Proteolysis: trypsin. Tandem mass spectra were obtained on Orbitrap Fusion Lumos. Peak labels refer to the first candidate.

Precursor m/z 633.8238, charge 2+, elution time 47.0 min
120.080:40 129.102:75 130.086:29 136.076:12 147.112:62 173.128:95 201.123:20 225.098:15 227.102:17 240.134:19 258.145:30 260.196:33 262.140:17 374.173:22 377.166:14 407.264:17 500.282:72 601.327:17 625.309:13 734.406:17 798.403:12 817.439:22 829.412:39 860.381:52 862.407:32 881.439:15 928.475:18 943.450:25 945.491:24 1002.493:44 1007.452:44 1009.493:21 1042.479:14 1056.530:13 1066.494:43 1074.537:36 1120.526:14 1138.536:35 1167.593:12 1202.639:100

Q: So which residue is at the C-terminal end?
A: Lysine, symbol K.

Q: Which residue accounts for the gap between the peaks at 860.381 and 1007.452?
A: It works out to 147.071, which fits phenylalanine (F) (residue mass 147.068).

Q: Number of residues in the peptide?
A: Number of residues: 10.

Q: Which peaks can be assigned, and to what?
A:
mz,ion
120.08,immonium F
129.10,y1-H2O
130.09,y1-NH3
147.11,y1
240.13,b2-H2O
258.15,b2
260.20,y2
374.17,PEF internal
407.26,y3
625.31,prec-NH3^2
734.41,y6
817.44,y7-CH4SO
860.38,b7
881.44,y7
943.45,b8-CH4SO
1007.45,b8
1009.49,y8
1056.53,b9-CH4SO
1074.54,y9-CH4SO
1120.53,b9
1138.54,y9

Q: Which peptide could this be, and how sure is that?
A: KEQM[+15.9949]TPEFLK [99%]
Probable co-eluting peptide: SIGFNM[+15.9949]TPQQK (2+, m/z 633.81): b2 201.12, y4 500.28, y5 601.33, y7 862.41, y9 1066.49